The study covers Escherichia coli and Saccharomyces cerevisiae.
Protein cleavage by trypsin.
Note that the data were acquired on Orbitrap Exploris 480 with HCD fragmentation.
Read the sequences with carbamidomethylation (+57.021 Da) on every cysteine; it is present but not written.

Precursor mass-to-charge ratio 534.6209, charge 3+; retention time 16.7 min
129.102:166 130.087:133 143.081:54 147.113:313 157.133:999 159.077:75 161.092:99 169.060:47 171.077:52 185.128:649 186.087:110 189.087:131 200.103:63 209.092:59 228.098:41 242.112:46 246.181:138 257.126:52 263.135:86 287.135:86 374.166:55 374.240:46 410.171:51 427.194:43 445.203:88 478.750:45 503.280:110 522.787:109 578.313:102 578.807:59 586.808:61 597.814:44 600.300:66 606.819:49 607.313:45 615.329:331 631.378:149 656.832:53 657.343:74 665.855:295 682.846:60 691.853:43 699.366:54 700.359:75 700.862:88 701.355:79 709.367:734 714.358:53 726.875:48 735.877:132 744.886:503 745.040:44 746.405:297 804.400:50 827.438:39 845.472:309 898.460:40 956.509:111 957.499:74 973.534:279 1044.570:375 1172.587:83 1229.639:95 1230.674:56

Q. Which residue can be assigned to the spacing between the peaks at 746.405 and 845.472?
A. Gap 99.067: valine (V), residue mass 99.068.

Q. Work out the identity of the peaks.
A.
* 147.11 = y1
* 246.18 = y2
* 374.24 = y3
* 503.28 = y4
* 631.38 = y5
* 746.41 = y6
* 845.47 = y7
* 973.53 = y8
* 1044.57 = y9
* 522.79 = y9(2+)
* 1229.64 = y11
* 615.33 = y11(2+)
* 665.86 = y12(2+)
* 709.37 = y13(2+)
* 744.89 = y14(2+)
* 185.13 = b2
* 129.10 = y1-H2O
* 130.09 = y1-NH3
* 956.51 = y8-NH3
* 606.82 = y11-NH3(2+)
* 657.34 = y12-NH3(2+)
* 700.36 = y13-H2O(2+)
* 735.88 = y14-H2O(2+)
* 157.13 = a2
* 159.08 = int. AS
* 161.09 = int. ST-CO
* 171.08 = int. ST-H2O
* 186.09 = int. GQ
* 189.09 = int. ST
* 200.10 = int. QA
* 257.13 = int. GQA
* 287.14 = int. TGQ
* 374.17 = int. STGQ
* 700.86 = y13-H2O(2+) 13C

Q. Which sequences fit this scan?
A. IASTGQAQVDKEQVK 99%

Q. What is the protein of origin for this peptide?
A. PTS system trehalose-specific EIIBC component (treB, P36672, Escherichia coli), residues 80 to 94.

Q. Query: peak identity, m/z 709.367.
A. The ion y13(2+) accounts for m/z 709.367: the last 13 residues (STGQAQVDKEQVK), charge 2+.

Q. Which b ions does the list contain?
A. b2.